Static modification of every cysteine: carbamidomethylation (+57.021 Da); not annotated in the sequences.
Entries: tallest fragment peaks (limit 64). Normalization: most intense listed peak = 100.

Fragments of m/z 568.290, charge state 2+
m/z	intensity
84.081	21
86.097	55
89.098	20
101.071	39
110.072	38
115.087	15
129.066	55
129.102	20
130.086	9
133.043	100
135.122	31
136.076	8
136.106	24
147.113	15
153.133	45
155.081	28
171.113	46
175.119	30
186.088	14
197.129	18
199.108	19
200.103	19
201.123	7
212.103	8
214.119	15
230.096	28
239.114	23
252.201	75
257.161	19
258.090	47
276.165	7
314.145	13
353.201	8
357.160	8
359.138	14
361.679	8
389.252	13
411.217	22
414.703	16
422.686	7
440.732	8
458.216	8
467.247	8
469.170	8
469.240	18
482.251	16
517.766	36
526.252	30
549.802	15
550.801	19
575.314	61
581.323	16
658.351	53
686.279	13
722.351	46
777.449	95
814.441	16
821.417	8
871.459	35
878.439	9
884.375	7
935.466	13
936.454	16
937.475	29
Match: TPCPVVDDVK[+6.0201] - firm
Modified residues: a heavy SILAC label on K10; Molecular formula: C42[13C]6H80N12O17S; Intensity explained: 38%; Protein match: Astrotactin-1 (Astn1, Q61137); Protein positions: 1151-1160; Protein's organism: Mus musculus; Measured neutral mass: 1134.565 Da; Order taken from the database: P4-V5
Fragment assignments: immonium C(cam) (133.043) | y7 (777.449) | y2 (252.201) | a2 (171.113) | y1 (153.133) | y9 2+ (517.766) | y1-H2O (135.122) | int. PVVDD (526.252) | y8 (937.475) | y1-NH3 (136.106) | b2 (199.108) | y8 2+ (469.240) | y5 (581.323) | y4 (482.251) | b3 (359.138) | int. CPV (357.160) | b8 (884.375)

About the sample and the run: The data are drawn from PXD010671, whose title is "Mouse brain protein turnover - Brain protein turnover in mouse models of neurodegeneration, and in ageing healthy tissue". Species of origin: Mus musculus. Mice fed 13C6-lysine diet for 6-8 days; tissue fractionated, proteins detergent-extracted, SDS-PAGE, 16 gel slices in-gel trypsin digested; nanoLC C18 120 min gradient, Q Exactive Plus DDA HCD; SILAM turnover and label-free quantification in MaxQuant. Experimental condition: medium: heavy lysine (13C6-lysine) diet. The proteins had been digested by trypsin. Fragmentation mode: HCD.